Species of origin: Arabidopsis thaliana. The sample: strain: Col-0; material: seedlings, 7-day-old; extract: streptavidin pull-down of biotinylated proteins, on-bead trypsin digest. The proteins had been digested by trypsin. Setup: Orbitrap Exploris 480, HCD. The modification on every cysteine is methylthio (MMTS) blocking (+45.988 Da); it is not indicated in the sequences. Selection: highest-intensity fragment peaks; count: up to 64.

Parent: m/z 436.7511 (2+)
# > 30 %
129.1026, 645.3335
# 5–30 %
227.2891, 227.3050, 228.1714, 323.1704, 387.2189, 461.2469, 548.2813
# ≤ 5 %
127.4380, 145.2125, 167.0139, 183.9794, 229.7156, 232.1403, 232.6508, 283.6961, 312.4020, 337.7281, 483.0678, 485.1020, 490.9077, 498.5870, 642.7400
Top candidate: KVPSATGGR (high)
Modifications: none; Cleavages seen: 4 of 8; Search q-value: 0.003; Observed mass: 871.488 Da
Fragment ions: y2 +GR 232.1403 | y5 +ATG 461.2469 | y6 +S 548.2813 | y7 +P 645.3335 | y7^2+ 323.1704 | b2 +KV 228.1714